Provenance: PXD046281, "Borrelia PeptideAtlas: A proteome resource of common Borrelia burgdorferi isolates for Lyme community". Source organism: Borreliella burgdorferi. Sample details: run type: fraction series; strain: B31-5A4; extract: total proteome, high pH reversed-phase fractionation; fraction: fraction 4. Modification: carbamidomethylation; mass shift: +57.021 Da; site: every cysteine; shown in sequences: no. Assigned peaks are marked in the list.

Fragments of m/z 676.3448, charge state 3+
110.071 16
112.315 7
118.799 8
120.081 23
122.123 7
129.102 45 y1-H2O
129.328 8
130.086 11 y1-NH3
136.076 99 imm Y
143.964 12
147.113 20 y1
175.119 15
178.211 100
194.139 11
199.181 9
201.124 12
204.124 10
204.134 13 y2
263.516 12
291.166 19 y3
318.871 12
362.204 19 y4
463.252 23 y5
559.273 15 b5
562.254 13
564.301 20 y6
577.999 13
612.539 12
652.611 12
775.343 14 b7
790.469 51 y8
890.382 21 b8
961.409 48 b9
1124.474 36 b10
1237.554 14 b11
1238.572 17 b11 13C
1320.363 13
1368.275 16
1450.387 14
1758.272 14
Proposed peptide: N[Deamidated]SKDLTDDAYLLLTTASGK (99%)
Chemical formula: C87H143N21O34 | Calculated mass: 2026.0106 Da | Explained intensity: 57% | Measured neutral mass: 2026.013 Da | Order not fixed by the main ion series: N1-L5, T6-D7